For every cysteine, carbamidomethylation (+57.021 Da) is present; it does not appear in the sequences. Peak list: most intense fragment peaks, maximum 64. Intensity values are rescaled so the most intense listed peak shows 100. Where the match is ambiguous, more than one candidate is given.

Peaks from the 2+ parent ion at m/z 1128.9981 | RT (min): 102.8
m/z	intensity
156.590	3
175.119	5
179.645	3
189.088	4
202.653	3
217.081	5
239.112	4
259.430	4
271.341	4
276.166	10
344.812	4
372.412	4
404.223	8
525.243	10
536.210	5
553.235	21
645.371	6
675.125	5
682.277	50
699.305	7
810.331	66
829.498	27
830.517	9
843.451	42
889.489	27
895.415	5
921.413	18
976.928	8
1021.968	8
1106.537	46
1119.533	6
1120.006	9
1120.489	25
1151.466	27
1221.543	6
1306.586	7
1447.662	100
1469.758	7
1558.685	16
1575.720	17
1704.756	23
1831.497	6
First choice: SEAQHEQPEDGCPFGALTQR (0.99)
Elemental formula: C93H141N29O35S | Protein match: Transcriptional adapter 3 (TADA3, O75528) | Residues: 244-263 | Protein's organism: Homo sapiens | Measured neutral mass: 2255.982 Da | Stretches of unproven order: S1-E2, A3-Q4, P8-D10, G11-C12, P13-F14, G15-L17, T18-Q19
Peak assignments:
156.590	3	?
175.119	5	y1
179.645	3	?
189.088	4	a2
202.653	3	?
217.081	5	b2
239.112	4	?
259.430	4	?
271.341	4	?
276.166	10	?
344.812	4	?
372.412	4	?
404.223	8	y3
525.243	10	a5
536.210	5	b5-NH3
553.235	21	b5
645.371	6	y6
675.125	5	?
682.277	50	b6
699.305	7	?
810.331	66	b7
829.498	27	?
830.517	9	?
843.451	42	?
889.489	27	y8
895.415	5	?
921.413	18	y16²⁺
976.928	8	y17-NH3²⁺
1021.968	8	?
1106.537	46	y10
1119.533	6	?
1120.006	9	?
1120.489	25	p-NH3²⁺
1151.466	27	b10
1221.543	6	?
1306.586	7	?
1447.662	100	y13
1469.758	7	?
1558.685	16	y14-NH3
1575.720	17	y14
1704.756	23	y15
1831.497	6	?

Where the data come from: The sample was prepared from Homo sapiens. Sample details: strain: K562; treatment: none (nuclear proteome); extract: nuclear extract, FASP digest; method: label-free, SAX fractionation; fraction: SAX pH 8. Proteins were proteolysed with trypsin. Fragmentation type: HCD.